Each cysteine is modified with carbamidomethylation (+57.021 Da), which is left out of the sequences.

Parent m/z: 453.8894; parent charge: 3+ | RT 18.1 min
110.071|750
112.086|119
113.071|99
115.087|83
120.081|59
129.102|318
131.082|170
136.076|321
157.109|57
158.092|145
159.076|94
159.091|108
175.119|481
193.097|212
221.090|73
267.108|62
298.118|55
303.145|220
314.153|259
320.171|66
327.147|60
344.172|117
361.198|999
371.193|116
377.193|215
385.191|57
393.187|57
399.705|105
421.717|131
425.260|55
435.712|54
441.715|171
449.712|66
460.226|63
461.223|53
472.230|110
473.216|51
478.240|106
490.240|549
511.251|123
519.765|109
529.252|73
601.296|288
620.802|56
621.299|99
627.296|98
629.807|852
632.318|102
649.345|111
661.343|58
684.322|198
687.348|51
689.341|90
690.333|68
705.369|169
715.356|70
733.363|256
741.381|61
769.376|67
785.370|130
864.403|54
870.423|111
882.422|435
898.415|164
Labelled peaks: 175.12 (y_1 +R), 361.20 (y_2 +W), 490.24 (y_3 +E), 627.30 (y_4 +H), 314.15 (y_4++), 684.32 (y_5 +G), 785.37 (y_6 +T), 393.19 (y_6++), 882.42 (y_7 +P), 441.72 (y_7++), 519.77 (y_8++ +R), 601.30 (y_9++ +Y), 629.81 (y_10++ +G), 159.08 (b_2 +TG), 478.24 (b_4 +YR), 733.36 (b_7 +PTG), 870.42 (b_8 +H), 435.71 (b_8++), 157.11 (y_1-H2O), 158.09 (y_1-NH3), 344.17 (y_2-NH3), 472.23 (y_3-H2O), 473.22 (y_3-NH3), 864.40 (y_7-H2O), 511.25 (y_8-NH3++), 620.80 (y_10-H2O++), 621.30 (y_10-NH3++), 460.23 (b_4-H2O), 715.36 (b_7-H2O), 131.08 (a_2), 705.37 (a_7), 193.10 (GY-CO internal), 221.09 (GY internal), 267.11 (HE internal), 320.17 (YR internal), 377.19 (GYR internal), 110.07 (imm H), 112.09 (imm R-NH3), 136.08 (imm Y), 159.09 (imm W)
Peptide matches:
- TGYRPTGHEWR, 0.99
Chemical formula: C60H86N20O17; Calculated mass: 1358.6480 Da; Precursor error: -1.2 ppm; Matched intensity: 78%; Precursor neutral mass: 1358.646 Da

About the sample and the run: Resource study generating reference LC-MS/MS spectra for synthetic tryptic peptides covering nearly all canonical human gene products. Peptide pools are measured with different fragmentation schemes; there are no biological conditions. Experimental condition: run type: standard. How were the ions fragmented? By HCD. Material: synthetic peptides.